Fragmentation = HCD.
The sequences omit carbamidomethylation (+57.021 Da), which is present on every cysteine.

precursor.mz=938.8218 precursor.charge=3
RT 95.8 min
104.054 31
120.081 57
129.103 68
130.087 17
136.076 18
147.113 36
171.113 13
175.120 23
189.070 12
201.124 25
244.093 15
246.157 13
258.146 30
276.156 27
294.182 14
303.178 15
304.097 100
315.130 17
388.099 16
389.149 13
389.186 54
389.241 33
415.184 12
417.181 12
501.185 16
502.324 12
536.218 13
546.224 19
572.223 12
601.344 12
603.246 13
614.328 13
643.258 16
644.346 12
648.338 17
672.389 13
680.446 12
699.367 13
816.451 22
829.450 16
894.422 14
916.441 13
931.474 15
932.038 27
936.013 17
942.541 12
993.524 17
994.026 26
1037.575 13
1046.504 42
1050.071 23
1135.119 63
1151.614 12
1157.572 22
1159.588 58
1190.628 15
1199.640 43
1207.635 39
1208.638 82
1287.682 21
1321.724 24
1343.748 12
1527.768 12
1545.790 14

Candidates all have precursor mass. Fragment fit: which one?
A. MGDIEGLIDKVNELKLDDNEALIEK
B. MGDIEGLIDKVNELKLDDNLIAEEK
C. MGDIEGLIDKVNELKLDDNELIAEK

A, MGDIEGLIDKVNELKLDDNEALIEK. Matched b and y fragment ions: 21 for A, 19 for B and 19 for C.

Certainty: 99%
Ions assigned: b3 304.097; y1-H2O 129.103; y20^2+ 1135.119; y10 1159.588; a4 389.186; y21^2+ 1199.640; y9 1046.504; y1 147.113; y3 389.241; imm M 104.054; y2-H2O 258.146; y2 276.156; y17^2+ isotope 994.026; y18^2+ 1050.071; y7 816.451; y11 1287.682; b5 546.224; y17^2+ 993.524; y16^2+ 936.013; internal-NEA 315.130; y1-NH3 130.087; y21-H2O^2+ 1190.628; y8 931.474; internal-NE 244.093; internal-GL 171.113; b6 603.246; y11^2+ 644.346; b4 417.181; b2 189.070; internal-GDIE 415.184; y4 502.324; b14 1527.768